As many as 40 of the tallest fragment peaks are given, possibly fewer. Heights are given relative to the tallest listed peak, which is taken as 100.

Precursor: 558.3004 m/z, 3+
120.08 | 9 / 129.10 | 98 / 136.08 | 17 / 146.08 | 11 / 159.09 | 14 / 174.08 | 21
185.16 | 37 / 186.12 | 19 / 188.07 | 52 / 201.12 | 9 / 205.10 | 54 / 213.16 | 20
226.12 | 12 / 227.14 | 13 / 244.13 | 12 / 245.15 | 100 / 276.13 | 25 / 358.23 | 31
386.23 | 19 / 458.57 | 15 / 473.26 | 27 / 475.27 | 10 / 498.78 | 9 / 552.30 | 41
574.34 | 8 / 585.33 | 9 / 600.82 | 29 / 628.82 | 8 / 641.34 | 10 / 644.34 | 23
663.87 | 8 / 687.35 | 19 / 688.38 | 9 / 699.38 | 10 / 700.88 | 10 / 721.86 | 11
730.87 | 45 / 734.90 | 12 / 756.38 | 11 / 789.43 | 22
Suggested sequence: (ac)-MVLSPADKTNVKAAW
Est. probability: 90%
Alternatives: none close
Modified residues: acetylation on the N-terminus | Calculated monoisotopic mass: 1671.8654 Da | Error: +8.3 ppm | Cleavages seen: 12 of 14 | Organism: Homo sapiens | Precursor neutral mass: 1671.879 Da | Stretches of unproven order: M1-V2, D7-K8
Annotation:
159.09,immonium W
205.10,y1
276.13,y2
475.27,y4
552.30,y10^2
574.34,y5
600.82,y11^2
641.34,b6
644.34,y12^2
663.87,b12^2
688.38,y6
699.38,b13^2
700.88,y13^2
734.90,b14^2
789.43,y7

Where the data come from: The sample was prepared from Homo sapiens. The data were collected using HCD fragmentation.